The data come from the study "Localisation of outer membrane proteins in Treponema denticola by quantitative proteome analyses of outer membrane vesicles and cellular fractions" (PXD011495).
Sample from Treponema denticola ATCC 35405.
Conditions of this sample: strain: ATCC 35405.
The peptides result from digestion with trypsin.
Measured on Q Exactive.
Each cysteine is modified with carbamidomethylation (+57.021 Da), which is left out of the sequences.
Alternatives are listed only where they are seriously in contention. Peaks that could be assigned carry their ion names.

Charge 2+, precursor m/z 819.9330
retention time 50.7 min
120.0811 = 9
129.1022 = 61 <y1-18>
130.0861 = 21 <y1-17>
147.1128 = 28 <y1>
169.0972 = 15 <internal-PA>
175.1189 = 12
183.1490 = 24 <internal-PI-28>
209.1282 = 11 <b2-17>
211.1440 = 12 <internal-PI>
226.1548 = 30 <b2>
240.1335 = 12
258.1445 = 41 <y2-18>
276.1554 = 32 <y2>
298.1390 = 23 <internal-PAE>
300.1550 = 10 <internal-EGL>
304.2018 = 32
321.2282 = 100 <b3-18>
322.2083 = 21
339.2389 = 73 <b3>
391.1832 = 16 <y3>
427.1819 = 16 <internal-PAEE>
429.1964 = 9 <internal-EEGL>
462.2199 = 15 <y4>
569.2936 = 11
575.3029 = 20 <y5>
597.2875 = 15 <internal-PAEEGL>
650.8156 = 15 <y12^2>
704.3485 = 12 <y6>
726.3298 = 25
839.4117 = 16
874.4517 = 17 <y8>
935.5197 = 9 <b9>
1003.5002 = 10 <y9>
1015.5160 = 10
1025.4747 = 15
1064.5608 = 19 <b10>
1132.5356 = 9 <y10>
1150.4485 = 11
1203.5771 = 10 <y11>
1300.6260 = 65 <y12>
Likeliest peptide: KPIPAEEGLELADEK (almost certain)
Modified residues: none
Molecular formula: C72H119N17O26
Precursor mass error: +0.1 ppm
Bonds covered: 12 of 14
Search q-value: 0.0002
Source protein: Flagellar filament outer layer protein FlaA, putative (TDE_1409, Q73MU8)
Protein positions: 85-99